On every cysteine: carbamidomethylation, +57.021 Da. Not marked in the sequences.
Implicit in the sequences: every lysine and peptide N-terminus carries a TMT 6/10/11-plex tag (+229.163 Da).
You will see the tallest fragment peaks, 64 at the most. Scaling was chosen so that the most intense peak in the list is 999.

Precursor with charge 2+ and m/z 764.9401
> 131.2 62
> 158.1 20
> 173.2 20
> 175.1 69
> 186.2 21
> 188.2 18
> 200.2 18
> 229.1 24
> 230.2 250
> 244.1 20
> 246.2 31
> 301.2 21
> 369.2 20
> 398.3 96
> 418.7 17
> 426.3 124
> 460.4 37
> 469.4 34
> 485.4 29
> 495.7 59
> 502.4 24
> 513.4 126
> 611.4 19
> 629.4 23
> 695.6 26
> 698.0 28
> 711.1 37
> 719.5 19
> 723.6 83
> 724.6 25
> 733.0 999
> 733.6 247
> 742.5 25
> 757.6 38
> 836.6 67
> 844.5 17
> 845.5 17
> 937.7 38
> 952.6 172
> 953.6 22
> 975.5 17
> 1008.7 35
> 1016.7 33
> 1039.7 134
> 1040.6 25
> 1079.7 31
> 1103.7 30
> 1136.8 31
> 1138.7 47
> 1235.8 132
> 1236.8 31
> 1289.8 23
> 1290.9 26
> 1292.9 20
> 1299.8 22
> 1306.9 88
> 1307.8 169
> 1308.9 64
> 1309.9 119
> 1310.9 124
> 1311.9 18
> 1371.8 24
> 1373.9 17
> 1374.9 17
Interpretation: PVSPLLTAAGM[Oxidation]AR
Reliability: 99%
Other candidates: none
Modified residues: oxidation on M11; Chemical formula: C64[13C]4H118N17[15N]O19S; Error: +0.7 ppm; Cleavages seen: 11 of 12; Taxon: Homo sapiens; Order not fixed by the main ion series: P1-V2
Peak labels:
175.1,y1
246.2,y2
460.4,y9 2+
1016.7,y10
1103.7,y11
426.3,b2
513.4,b3
723.6,b5
836.6,b6
937.7,b7
1008.7,b8
1079.7,b9
1136.8,b10
158.1,y1-NH3
229.1,y2-NH3
398.3,a2
485.4,a3
695.6,a5
724.6,b5 M+1

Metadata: The biological source of the sample is Homo sapiens. Proteolysis: trypsin. Instrument used: Orbitrap Fusion. Fragmentation used: HCD. Fragments were measured at unit resolution, so match them within 0.5 m/z.